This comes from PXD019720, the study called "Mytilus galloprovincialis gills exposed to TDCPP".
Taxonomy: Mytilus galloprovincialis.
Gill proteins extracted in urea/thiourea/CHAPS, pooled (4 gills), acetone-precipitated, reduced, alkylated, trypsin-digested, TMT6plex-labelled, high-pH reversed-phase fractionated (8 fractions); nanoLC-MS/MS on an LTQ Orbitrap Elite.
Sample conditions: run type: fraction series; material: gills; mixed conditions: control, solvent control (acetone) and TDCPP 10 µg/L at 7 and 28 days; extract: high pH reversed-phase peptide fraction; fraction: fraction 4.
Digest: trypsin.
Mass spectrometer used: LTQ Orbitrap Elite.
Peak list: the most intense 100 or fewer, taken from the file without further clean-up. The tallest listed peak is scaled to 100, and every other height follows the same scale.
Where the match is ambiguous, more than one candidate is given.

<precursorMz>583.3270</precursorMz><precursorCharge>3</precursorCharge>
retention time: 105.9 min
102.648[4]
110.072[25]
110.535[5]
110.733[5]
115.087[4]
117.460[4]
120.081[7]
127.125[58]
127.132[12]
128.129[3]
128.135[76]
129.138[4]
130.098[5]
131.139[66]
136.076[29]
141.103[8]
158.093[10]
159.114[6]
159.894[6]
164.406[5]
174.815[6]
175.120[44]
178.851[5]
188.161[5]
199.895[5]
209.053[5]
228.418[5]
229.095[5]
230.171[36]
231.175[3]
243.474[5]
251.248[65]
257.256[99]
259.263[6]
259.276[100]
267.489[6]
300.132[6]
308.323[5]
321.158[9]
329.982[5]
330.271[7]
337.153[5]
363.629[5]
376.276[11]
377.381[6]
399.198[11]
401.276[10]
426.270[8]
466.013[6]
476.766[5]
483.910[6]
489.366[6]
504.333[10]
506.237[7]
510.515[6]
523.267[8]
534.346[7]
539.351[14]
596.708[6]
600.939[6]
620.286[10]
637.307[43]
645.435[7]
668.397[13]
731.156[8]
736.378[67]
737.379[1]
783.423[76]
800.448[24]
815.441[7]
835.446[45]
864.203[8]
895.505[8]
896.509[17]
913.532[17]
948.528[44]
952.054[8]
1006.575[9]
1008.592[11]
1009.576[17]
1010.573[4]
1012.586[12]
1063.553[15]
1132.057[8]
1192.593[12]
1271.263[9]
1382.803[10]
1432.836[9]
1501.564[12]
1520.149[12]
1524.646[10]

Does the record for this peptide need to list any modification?
Yes, list a TMT 6/10/11-plex tag on the N-terminus.

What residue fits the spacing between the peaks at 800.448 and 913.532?
Observed 113.084, residue mass 113.084, matched to leucine or isoleucine (L/I).

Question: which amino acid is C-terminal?
Arginine, R.

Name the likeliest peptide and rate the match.
(tmt)-GRIEDIVVNNAYR - 0.99

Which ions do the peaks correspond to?
175.12 is y1, 523.27 is y4, 637.31 is y5, 736.38 is y6, 835.45 is y7, 948.53 is y8, 1063.55 is y9, 1192.59 is y10, 800.45 is b5, 913.53 is b6, 158.09 is y1-NH3, 321.16 is y2-NH3, 506.24 is y4-NH3, 620.29 is y5-NH3, 426.27 is b2-NH3, 539.35 is b3-NH3, 668.40 is b4-NH3, 783.42 is b5-NH3, 896.51 is b6-NH3, 229.10 is int. NN, 300.13 is int. NNA, 399.20 is int. VNNA, 136.08 is Y immonium, 230.17 is whole tag, 127.13 is reporter ion, 127.13 is reporter ion, 128.13 is reporter ion, 128.14 is reporter ion, 129.14 is reporter ion, 131.14 is reporter ion, 231.18 is whole tag iso1, 737.38 is y6 iso1